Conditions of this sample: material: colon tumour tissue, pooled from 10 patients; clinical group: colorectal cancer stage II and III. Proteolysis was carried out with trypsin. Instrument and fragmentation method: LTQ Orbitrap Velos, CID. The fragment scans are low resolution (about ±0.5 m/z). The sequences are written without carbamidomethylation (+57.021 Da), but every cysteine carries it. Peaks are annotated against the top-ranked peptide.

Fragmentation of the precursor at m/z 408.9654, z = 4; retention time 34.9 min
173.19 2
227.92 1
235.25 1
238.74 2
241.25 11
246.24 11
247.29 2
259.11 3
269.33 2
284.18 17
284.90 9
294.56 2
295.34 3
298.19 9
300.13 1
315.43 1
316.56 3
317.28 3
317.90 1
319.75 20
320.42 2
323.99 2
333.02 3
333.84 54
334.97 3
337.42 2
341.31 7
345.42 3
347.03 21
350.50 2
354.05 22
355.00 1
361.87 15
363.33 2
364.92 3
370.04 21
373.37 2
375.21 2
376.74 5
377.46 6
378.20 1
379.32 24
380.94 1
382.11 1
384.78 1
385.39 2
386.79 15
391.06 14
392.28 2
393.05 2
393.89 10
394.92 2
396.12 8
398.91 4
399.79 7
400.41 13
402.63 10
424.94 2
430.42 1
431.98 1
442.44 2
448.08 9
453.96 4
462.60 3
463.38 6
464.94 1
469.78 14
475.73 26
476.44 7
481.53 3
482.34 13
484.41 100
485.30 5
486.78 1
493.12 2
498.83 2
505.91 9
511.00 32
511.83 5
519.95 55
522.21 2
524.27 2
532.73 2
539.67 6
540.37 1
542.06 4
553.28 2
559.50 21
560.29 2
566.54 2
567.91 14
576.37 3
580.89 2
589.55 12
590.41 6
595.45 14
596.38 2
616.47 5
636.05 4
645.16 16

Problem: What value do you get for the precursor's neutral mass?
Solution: 1631.832 Da. Working: subtract the proton mass 1.00728 from the m/z, then multiply by 4.

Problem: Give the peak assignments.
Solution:
ion	m/z
y2	246.24
b6++	333.84
y3	345.42
b4	482.34
y10++	484.41
y11-H2O++	511.00
y11++	519.95
b11++	559.50
b5	595.45
b5 isotope	596.38
b13++	645.16

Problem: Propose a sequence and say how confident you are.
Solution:
* AHLCIAGSHAVNGVAR, confident

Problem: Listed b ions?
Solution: b4, b5, b6, b11 and b13.

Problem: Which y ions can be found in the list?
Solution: y2, y3, y10 and y11.

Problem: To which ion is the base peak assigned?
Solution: The signal at m/z 484.41 is annotated y10++: the last 10 residues (GSHAVNGVAR), charge 2+.